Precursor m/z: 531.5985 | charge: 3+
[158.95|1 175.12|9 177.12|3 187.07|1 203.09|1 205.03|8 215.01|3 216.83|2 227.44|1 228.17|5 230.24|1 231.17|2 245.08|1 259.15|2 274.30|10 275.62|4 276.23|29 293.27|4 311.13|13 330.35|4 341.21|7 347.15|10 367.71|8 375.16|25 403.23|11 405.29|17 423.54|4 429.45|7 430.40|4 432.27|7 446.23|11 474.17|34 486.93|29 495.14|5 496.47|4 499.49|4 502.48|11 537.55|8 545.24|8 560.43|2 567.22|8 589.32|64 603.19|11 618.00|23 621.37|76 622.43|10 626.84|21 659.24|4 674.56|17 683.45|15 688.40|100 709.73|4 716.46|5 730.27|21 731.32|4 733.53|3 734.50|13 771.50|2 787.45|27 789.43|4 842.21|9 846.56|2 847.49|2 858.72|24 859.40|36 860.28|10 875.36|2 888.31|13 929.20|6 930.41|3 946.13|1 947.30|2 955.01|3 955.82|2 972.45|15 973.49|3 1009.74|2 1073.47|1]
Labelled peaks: y1+ +R (175.12), y2+ +T (276.23), y3+ +E (405.29), y5+ +TD (621.37), y5++ (311.13), y6+ +I (734.50), y6++ (367.71), y7++ +E (432.27), y10++ +PEY (626.84), y11++ +L (683.45), b2+ +LN (228.17), b3+ +L (341.21), b5+ +PE (567.22), b6+ +Y (730.27), b7+ +E (859.40), b8+ +I (972.45), b8++ (486.93), b9++ +T (537.55), y2-NH3+ (259.15), y6-H2O+ (716.46), y10-H2O++ (618.00), y11-H2O++ (674.56), y5+ isotope (622.43), b6+ isotope (731.32), b7+ isotope (860.28), b8+ isotope (973.49)
Peptide call: LNLPEYEITDETR
Probability correct: 99%
Modifications: none
Elemental formula: C69H109N17O26
Theoretical neutral mass: 1591.7730 Da
Mass error: +0.4 ppm
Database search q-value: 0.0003
From protein: Chemotaxis protein CheW (cheW, P39802)
Location: 67-79
Organism: Bacillus subtilis

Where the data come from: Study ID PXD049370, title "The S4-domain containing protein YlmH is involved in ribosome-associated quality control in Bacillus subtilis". Sample from Bacillus subtilis subsp. subtilis str. 168. The sample: strain: 168; material: cells; medium: LB; extract: anti-FLAG affinity pull-down, in-gel tryptic digest. Proteins were subjected to digestion with trypsin. Acquisition instrument: Q Exactive Plus. Expect fragment mass errors of up to 0.5 m/z.